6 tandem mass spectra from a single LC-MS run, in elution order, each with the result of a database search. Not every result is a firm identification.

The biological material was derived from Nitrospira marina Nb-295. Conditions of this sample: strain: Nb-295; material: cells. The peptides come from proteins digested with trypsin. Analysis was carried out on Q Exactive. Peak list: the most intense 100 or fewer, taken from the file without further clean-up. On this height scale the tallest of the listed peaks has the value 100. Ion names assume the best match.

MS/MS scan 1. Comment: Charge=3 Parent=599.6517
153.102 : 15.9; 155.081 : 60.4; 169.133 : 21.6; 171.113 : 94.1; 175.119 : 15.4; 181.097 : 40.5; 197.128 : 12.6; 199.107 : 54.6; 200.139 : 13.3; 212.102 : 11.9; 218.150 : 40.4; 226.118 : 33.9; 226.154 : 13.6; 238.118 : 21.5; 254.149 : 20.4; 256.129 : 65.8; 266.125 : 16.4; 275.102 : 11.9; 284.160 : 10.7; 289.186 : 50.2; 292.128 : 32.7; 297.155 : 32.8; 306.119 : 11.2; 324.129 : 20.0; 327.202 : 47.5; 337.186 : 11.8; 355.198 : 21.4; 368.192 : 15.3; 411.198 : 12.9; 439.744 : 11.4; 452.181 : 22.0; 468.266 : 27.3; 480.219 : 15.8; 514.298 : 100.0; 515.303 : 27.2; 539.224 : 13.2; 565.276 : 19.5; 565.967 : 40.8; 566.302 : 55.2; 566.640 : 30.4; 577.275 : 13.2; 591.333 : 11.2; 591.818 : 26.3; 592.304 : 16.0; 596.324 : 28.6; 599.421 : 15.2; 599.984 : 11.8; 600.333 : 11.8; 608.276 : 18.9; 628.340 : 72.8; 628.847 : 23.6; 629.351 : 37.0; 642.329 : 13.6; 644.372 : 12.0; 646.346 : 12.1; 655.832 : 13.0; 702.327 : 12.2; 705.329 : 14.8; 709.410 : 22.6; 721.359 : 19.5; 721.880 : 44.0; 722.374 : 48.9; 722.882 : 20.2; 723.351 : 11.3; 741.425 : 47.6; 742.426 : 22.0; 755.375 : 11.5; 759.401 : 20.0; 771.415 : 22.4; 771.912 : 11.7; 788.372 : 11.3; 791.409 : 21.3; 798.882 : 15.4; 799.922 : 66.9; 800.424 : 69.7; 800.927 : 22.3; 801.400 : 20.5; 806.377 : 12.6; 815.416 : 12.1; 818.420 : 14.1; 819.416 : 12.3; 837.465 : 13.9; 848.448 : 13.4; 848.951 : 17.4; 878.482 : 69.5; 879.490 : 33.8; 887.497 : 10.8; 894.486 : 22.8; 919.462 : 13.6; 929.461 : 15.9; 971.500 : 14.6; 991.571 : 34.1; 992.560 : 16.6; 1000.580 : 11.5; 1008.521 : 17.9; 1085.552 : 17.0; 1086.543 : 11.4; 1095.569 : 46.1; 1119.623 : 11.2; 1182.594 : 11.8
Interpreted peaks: y2 218.150, y3 289.186, y5 514.298, y6 628.340, y7 741.425, y8 878.482, y8(2+) 439.744, y9 991.571, y10 1119.623, y13(2+) 721.880, y14(2+) 771.415, y15(2+) 799.922, y16(2+) 848.448, y16(3+) 565.967, b2 199.107, b3 256.129, b4 355.198, b8 806.377, b9 919.462, b12(2+) 642.329, y2-H2O 200.139, y15-NH3(2+) 791.409, b2-H2O 181.097, b3-H2O 238.118, b4-H2O 337.186, b8-H2O 788.372, a2 171.113, a4 327.202, int(PG) 155.081, int(NP) 212.102, int(PQ) 226.118, int(PGV) 254.149, int(HQ) 266.125, int(PQA) 297.155, int(GEH-H2O) 306.119, int(GEH) 324.129, int(PQAA) 368.192, int(NPQA) 411.198, int(PGVGEH) 577.275, y5 isotope 515.303, y16(3+) isotope 566.302, y16(3+) 2nd isotope 566.640, y7 isotope 742.426, y14(2+) isotope 771.912, y15(2+) isotope 800.424, y15(2+) 2nd isotope 800.927, y16(2+) isotope 848.951, y8 isotope 879.490
Proposed sequence: TPGVGEHQLHINPQAAK, 0.50; alternatively TPGVGEHQIHINPQAAK, 0.50
Measured neutral mass: 1795.933 Da

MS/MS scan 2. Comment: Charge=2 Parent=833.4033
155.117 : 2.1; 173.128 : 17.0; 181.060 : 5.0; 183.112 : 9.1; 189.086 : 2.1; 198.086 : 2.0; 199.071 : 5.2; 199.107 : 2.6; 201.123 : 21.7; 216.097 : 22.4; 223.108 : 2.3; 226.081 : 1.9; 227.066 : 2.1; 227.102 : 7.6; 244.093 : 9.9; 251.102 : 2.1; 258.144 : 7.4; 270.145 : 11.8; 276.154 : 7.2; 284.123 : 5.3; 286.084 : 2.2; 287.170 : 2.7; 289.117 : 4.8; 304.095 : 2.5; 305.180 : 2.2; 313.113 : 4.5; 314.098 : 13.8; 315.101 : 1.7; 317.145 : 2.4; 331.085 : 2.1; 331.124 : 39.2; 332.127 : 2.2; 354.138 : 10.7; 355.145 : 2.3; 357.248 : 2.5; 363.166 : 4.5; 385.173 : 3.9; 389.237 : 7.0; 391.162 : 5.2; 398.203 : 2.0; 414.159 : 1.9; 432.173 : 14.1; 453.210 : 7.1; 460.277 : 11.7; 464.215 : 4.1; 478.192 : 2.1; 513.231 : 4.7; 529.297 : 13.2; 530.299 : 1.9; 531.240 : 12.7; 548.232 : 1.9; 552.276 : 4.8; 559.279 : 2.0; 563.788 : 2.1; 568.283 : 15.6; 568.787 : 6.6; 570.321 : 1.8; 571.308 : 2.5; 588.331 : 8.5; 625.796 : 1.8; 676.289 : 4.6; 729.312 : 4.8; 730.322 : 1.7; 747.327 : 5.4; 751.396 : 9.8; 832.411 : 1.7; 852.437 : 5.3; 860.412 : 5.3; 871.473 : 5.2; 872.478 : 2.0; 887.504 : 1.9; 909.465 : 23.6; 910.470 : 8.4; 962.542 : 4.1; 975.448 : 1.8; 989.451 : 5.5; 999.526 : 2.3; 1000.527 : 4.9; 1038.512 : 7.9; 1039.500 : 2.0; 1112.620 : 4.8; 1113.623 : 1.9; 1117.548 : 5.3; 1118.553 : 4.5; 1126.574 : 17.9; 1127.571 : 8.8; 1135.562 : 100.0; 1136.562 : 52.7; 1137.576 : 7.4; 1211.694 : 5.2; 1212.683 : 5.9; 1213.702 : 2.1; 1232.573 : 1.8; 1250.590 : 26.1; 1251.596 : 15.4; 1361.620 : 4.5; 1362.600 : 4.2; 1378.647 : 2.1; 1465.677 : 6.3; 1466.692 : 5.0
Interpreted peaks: y2 276.154, y3 389.237, y4 460.277, y5 588.331, y6 751.396, y7 852.437, y8 909.465, y9 1038.512, y10 1135.562, y10(2+) 568.283, y11 1250.590, y11(2+) 625.796, y12 1378.647, y13 1465.677, b2 201.123, b5 531.240, y2-H2O 258.144, y5-H2O 570.321, y5-NH3 571.308, y10-H2O 1117.548, y10-H2O(2+) 559.279, y11-H2O 1232.573, y12-NH3 1361.620, b2-H2O 183.112, b3-H2O 270.145, b4-H2O 398.203, b5-H2O 513.231, a2 173.128, int(TS) 189.086, int(SQ-H2O) 198.086, int(PE-CO) 199.107, int(SQ) 216.097, int(PE) 227.102, int(QD) 244.093, int(PEG) 284.123, int(SQD-H2O) 313.113, int(TSQ) 317.145, int(SQD) 331.124, int(YQA) 363.166, int(PEGT) 385.173, int(TSQD) 432.173, int(TYQA) 464.215, int(PEGTY) 548.232, int(PEGTYQ) 676.289, int(SQD) isotope 332.127, y10(2+) isotope 568.787, y8 isotope 910.470, y10-H2O isotope 1118.553, y10 isotope 1136.562, y11 isotope 1251.596, y13 isotope 1466.692
Proposed sequence: VTSQDPEGTYQALEK, 0.99
Mods: none
Calculated monoisotopic mass: 1664.7893 Da
Measured neutral mass: 1664.792 Da
Stretches of unproven order: V1-T2, E14-K15

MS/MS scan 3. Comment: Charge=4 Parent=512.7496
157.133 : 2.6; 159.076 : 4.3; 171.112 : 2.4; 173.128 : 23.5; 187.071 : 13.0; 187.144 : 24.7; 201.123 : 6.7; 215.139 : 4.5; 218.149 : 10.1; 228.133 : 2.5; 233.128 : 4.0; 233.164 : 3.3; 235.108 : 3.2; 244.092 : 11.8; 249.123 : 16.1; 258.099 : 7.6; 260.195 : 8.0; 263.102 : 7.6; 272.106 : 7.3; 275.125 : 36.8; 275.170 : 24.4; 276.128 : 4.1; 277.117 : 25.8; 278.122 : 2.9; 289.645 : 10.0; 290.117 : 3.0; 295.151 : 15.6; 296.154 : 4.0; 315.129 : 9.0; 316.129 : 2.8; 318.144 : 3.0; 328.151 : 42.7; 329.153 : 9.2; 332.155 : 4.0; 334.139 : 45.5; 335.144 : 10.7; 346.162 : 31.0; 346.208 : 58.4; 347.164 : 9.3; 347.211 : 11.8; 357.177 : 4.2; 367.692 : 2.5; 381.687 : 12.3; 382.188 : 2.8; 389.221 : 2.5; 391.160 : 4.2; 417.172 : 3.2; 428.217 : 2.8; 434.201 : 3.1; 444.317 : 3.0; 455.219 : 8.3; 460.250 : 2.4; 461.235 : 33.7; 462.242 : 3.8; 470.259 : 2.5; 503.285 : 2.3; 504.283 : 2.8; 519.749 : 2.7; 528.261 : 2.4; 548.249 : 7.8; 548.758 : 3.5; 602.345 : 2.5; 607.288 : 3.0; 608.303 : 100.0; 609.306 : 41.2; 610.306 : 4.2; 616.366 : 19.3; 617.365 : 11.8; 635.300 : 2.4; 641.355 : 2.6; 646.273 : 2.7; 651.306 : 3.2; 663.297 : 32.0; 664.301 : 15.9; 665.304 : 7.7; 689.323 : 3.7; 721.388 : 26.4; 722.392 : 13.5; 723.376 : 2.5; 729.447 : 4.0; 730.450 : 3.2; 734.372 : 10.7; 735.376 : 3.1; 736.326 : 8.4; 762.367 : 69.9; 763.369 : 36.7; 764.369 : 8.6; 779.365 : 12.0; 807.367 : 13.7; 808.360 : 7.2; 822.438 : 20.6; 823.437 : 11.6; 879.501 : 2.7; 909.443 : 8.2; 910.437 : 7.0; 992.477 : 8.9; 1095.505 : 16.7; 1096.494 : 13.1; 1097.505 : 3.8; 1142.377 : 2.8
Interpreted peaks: y2 218.149, y3 275.170, y4 346.208, y5 461.235, y6 608.303, y7 721.388, y8 822.438, b2 275.125, b3 346.162, b6 663.297, b6(2+) 332.155, b7 762.367, b7(2+) 381.687, b8 909.443, b8(2+) 455.219, b10 1095.505, b10(2+) 548.249, y2-NH3 201.123, y10-H2O 992.477, y12-NH3(2+) 635.300, b3-H2O 328.151, a7 734.372, int(EG-CO) 159.076, int(EG) 187.071, int(TI-CO) 187.144, int(TI) 215.139, int(FD-CO) 235.108, int(DAG) 244.092, int(FE-CO) 249.123, int(FD) 263.102, int(GMT-H2O) 272.106, int(FE) 277.117, int(GMT) 290.117, int(DAGA) 315.129, int(FEG-H2O) 316.129, int(PYG) 318.144, int(FEG) 334.139, int(FDAG) 391.160, b2 isotope 276.128, int(FE) isotope 278.122, b3-H2O isotope 329.153, int(FEG) isotope 335.144, b3 isotope 347.164, y4 isotope 347.211, b7(2+) isotope 382.188, y5 isotope 462.242, y6 isotope 609.306, y6 2nd isotope 610.306, b6 isotope 664.301, b6 2nd isotope 665.304, y7 isotope 722.392, a7 isotope 735.376, b7 isotope 763.369, b7 2nd isotope 764.369, y8 isotope 823.437
Proposed sequence: HHAPYGVFEGMTIFDAGAK, 0.99
Mods: none
Calculated monoisotopic mass: 2046.9622 Da
Measured neutral mass: 2046.969 Da
Stretches of unproven order: P4-G6, E9-G10, A18-K19

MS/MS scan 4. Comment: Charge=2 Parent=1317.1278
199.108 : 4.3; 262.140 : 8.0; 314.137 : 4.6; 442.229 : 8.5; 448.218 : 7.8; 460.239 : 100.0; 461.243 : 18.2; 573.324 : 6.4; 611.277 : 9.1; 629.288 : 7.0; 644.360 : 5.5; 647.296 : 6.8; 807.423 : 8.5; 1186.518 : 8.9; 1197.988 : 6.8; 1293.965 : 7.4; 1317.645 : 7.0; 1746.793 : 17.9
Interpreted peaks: y2 262.140, y4 460.239, y5 573.324, y6 644.360, y7 807.423, b6 647.296, y4-H2O 442.229, b6-H2O 629.288, int(PT) 199.108, y4 isotope 461.243
Proposed sequence: DIGPTYIQAYTSC[+57.0215]NIEYAIPTDK, 0.90
Mods: carbamidomethylation on C13
Calculated monoisotopic mass: 2632.2367 Da
Measured neutral mass: 2632.241 Da
Stretches of unproven order: D1-Y6, I7-E16, P20-T21, D22-K23

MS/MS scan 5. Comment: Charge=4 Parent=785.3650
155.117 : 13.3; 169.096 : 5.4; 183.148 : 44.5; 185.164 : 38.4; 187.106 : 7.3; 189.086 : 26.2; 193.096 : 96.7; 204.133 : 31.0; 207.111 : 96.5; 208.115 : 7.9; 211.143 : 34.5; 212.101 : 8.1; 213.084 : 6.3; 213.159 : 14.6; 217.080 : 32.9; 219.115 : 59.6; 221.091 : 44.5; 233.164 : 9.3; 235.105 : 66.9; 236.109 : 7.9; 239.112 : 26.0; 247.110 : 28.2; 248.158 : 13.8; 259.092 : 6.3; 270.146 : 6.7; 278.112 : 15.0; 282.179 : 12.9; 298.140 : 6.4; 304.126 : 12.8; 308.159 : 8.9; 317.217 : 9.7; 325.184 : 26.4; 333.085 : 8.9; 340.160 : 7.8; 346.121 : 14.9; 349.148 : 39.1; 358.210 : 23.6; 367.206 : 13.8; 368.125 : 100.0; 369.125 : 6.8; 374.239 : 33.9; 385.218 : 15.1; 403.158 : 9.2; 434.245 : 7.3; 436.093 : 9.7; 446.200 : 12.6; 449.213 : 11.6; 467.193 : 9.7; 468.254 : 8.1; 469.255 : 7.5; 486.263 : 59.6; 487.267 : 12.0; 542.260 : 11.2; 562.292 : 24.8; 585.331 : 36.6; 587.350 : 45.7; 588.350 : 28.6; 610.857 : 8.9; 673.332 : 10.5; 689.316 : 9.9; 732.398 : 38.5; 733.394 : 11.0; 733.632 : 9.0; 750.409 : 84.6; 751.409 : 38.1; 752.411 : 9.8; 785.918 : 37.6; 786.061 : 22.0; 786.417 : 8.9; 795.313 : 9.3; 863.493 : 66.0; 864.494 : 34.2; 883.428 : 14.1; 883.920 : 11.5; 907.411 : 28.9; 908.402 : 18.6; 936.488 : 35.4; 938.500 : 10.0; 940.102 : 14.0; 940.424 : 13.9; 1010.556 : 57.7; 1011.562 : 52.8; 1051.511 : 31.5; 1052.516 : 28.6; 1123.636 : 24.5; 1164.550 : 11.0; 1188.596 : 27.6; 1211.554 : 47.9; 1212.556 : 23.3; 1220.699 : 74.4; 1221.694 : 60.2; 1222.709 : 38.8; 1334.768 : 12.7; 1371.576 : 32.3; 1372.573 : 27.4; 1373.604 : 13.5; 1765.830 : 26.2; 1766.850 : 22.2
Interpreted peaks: y2 248.158, y3 385.218, y4 486.263, y5 585.331, y6 732.398, y8 936.488, y9 1051.511, y10 1211.554, y11 1371.576, y15 1765.830, y15(2+) 883.428, b2 221.091, b3 368.125, b4 467.193, b12 1373.604, y3-H2O 367.206, y4-H2O 468.254, b3-CH4SO 304.126, a2 193.096, int(PLA) 282.179, int(C[+57.0215]DG) 333.085, int(THT) 340.160, int(SEE) 346.121, int(C[+57.0215]C[+57.0215]D) 436.093, int(PDVH) 449.213, int(PDVHL) 562.292, b3 isotope 369.125, y4 isotope 487.267, y9 isotope 1052.516, y10 isotope 1212.556, y11 isotope 1372.573
Proposed sequence: GYM[+15.9949]VSEEPDVHLPLALC[+57.0215]C[+57.0215]DGFFVTHTK, 0.99
Mods: oxidation on M3, carbamidomethylation on C17 and carbamidomethylation on C18
Calculated monoisotopic mass: 3137.4297 Da
Measured neutral mass: 3137.431 Da
Stretches of unproven order: G1-Y2, S5-L12, P13-L16, G20-F21, T26-K27

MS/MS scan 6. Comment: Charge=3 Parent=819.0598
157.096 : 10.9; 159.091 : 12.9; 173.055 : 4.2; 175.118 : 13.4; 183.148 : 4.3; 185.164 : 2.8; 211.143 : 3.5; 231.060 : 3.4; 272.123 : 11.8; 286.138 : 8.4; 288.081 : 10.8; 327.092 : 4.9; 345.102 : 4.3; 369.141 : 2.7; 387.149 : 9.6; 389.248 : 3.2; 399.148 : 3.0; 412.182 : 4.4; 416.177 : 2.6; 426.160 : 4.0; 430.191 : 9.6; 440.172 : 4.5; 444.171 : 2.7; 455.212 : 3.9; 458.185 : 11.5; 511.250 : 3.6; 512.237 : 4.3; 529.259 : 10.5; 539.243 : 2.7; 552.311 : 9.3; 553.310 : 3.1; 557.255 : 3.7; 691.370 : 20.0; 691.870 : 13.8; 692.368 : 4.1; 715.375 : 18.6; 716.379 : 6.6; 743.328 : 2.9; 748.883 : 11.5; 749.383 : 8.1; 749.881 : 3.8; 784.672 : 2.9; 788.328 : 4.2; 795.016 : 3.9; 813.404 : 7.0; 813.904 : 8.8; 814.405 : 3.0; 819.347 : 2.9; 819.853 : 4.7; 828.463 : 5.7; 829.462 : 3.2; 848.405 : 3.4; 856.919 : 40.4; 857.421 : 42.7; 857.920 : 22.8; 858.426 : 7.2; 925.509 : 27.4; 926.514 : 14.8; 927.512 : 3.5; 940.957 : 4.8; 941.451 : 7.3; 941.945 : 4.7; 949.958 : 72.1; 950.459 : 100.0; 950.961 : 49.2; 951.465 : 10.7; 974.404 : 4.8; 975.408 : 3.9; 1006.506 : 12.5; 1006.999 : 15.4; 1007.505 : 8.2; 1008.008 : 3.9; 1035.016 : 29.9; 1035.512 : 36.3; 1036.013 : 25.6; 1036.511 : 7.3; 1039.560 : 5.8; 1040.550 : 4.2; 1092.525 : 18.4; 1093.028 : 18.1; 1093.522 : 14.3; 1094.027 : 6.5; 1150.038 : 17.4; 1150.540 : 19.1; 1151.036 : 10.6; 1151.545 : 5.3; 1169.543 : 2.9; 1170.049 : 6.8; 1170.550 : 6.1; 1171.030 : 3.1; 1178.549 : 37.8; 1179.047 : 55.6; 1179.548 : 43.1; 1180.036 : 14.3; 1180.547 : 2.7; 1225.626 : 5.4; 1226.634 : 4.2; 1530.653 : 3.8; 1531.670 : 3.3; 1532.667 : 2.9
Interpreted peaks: y1 175.118, y3 389.248, y4 552.311, y5 715.375, y6 828.463, y7 925.509, y8 1039.560, y9 1225.626, y10(2+) 691.370, y11(2+) 748.883, y12(2+) 813.404, y13(2+) 856.919, y14(2+) 949.958, y15(2+) 1006.506, y16(2+) 1035.016, y17(2+) 1092.525, y18(2+) 1150.038, y19(2+) 1178.549, b2 157.096, b3 272.123, b4 387.149, b5 444.171, b6 557.255, b7 743.328, b13 1530.653, y13-NH3(2+) 848.405, y14-H2O(2+) 940.957, y14-NH3(2+) 941.451, y19-H2O(2+) 1169.543, b4-H2O 369.141, b5-H2O 426.160, b6-H2O 539.243, a5 416.177, a6 529.259, int(GD) 173.055, int(PL-CO) 183.148, int(PL) 211.143, int(DD) 231.060, int(DGL) 286.138, int(GDD) 288.081, int(GDDG) 345.102, imm. W 159.091, y4 isotope 553.310, y10(2+) isotope 691.870, y10(2+) 2nd isotope 692.368, y5 isotope 716.379, y11(2+) isotope 749.383, y11(2+) 2nd isotope 749.881, y12(2+) isotope 813.904, y12(2+) 2nd isotope 814.405, y6 isotope 829.462, y13(2+) isotope 857.421, y13(2+) 2nd isotope 857.920, y13(2+) 3rd isotope 858.426, y7 isotope 926.514, y7 2nd isotope 927.512, y14-NH3(2+) isotope 941.945, y14(2+) isotope 950.459, y14(2+) 2nd isotope 950.961, y14(2+) 3rd isotope 951.465, y15(2+) isotope 1006.999, y15(2+) 2nd isotope 1007.505, y15(2+) 3rd isotope 1008.008, y16(2+) isotope 1035.512, y16(2+) 2nd isotope 1036.013, y16(2+) 3rd isotope 1036.511, y17(2+) isotope 1093.028, y17(2+) 2nd isotope 1093.522, y17(2+) 3rd isotope 1094.027, y18(2+) isotope 1150.540, y18(2+) 2nd isotope 1151.036, y18(2+) 3rd isotope 1151.545, y19-H2O(2+) isotope 1170.049, y19-H2O(2+) 2nd isotope 1170.550, y19(2+) isotope 1179.047, y19(2+) 2nd isotope 1179.548, y9 isotope 1226.634, b13 isotope 1531.670, b13 2nd isotope 1532.667
Proposed sequence: VGDDGLWSEDRWNPLYYTIR, 0.99
Mods: none
Calculated monoisotopic mass: 2454.1604 Da
Measured neutral mass: 2454.158 Da
Stretches of unproven order: T18-I19